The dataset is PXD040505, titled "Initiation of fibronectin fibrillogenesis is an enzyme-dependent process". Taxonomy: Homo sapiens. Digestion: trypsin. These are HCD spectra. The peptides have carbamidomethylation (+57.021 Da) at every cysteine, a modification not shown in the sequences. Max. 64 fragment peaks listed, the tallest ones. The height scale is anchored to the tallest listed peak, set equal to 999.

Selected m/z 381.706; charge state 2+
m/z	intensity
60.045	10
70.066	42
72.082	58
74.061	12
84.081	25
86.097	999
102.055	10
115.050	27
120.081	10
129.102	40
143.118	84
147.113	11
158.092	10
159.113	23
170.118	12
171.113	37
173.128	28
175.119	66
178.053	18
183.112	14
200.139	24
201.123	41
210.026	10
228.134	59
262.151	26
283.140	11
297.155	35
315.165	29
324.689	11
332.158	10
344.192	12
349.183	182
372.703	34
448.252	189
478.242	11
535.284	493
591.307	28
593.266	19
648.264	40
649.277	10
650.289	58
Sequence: GGLSVSSR, probability 99%
Modified residues: none; Molecular formula: C30H55N11O12; Monoisotopic mass: 761.4032 Da; Intensity explained: 86%; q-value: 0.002; Neutral mass: 761.397 Da; Cleavage: one end was not made by the enzyme
Labelled peaks:
60.045	10	imm S
70.066	42	unknown
72.082	58	imm V
74.061	12	unknown
84.081	25	unknown
86.097	999	imm L/I
102.055	10	unknown
115.050	27	b2
120.081	10	unknown
129.102	40	unknown
143.118	84	internal GL-CO
147.113	11	unknown
158.092	10	y1-NH3
159.113	23	unknown
170.118	12	unknown
171.113	37	internal GL
173.128	28	internal LS-CO
175.119	66	y1
178.053	18	unknown
183.112	14	internal LS-H2O
200.139	24	a3
201.123	41	internal LS
210.026	10	unknown
228.134	59	b3
262.151	26	y2
283.140	11	unknown
297.155	35	b4-H2O
315.165	29	b4
324.689	11	y6++
332.158	10	y3-NH3
344.192	12	y7-H2O++
349.183	182	y3
372.703	34	precursor-H2O++
448.252	189	y4
478.242	11	unknown
535.284	493	y5
591.307	28	unknown
593.266	19	unknown
648.264	40	unknown
649.277	10	unknown
650.289	58	unknown